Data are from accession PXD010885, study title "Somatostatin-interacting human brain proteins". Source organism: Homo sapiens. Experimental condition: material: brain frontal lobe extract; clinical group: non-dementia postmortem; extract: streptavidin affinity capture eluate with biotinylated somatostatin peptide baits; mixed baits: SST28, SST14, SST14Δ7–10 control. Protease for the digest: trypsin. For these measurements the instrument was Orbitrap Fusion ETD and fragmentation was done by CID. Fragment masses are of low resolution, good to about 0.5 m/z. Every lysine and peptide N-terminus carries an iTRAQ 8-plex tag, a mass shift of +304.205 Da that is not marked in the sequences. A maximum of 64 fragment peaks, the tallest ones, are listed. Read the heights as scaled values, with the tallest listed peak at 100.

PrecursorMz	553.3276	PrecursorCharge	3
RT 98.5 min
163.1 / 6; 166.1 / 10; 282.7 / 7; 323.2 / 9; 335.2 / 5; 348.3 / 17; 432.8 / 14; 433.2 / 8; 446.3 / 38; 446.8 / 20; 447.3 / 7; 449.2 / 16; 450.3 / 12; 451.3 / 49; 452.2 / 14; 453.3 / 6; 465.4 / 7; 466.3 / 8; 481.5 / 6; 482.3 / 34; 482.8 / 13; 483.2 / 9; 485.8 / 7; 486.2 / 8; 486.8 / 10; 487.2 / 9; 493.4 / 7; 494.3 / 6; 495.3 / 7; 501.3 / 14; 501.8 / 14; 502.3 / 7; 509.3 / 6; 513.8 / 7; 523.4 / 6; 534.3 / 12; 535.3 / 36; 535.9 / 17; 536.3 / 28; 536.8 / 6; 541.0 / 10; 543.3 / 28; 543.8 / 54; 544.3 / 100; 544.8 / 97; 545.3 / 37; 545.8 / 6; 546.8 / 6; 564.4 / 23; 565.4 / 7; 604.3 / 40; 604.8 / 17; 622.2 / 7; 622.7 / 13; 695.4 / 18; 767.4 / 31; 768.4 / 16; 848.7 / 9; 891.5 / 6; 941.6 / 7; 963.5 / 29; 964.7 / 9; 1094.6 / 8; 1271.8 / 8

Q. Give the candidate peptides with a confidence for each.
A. EIGYPVMIK, probability 0.99

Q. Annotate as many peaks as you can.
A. 282.7 = y2++, 348.3 = y3++, 432.8 = b5++, 446.3 = y5++, 451.3 = y1, 452.2 = y1 iso1, 482.3 = b6++, 564.4 = y2, 565.4 = y2 iso1, 604.3 = b3 or b8++, 695.4 = y3, 767.4 = b4, 768.4 = b4 iso1, 891.5 = y5, 963.5 = b6, 964.7 = b6 iso1, 1094.6 = b7